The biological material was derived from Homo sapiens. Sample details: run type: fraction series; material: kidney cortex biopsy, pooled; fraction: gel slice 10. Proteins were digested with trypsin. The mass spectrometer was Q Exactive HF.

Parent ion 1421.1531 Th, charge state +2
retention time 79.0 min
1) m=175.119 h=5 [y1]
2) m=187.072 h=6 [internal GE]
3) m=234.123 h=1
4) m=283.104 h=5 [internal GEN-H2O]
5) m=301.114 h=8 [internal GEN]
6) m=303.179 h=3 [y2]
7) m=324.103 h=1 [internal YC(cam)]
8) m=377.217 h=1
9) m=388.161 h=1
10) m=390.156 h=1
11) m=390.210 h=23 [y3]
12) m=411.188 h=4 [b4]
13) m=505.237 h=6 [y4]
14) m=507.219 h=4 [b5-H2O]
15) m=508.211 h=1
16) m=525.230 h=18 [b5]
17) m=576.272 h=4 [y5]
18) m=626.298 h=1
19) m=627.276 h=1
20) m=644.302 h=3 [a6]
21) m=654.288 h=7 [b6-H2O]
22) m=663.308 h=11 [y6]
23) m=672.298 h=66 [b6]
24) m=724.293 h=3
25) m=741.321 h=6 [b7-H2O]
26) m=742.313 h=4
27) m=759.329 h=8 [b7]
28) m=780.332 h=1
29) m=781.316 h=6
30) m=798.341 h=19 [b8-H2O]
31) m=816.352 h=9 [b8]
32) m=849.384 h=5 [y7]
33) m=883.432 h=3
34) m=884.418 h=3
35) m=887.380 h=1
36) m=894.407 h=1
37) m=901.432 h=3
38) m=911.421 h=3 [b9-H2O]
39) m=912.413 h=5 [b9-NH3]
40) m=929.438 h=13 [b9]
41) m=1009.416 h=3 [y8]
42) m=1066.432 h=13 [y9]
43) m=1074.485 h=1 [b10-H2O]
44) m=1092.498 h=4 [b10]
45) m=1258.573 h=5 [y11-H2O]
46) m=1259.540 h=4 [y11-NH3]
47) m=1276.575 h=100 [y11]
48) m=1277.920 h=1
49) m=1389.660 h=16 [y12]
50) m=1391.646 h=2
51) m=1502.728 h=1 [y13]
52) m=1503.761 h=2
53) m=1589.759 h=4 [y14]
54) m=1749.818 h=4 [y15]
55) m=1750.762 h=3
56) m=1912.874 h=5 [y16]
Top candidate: (pyro)-QLGENFSGIYC(cam)SLLPLGC(cam)WSADSQR, 99%
Molecular formula: C124H185N33O40S2
Precursor mass error: +0.6 ppm
Matched intensity: 91%
Cleavages seen: 20 of 24
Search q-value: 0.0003
Protein match: Acylamino-acid-releasing enzyme (APEH, P13798)
Location: 351-375
Order not shown by the fragments: Q1-E4, P15-L16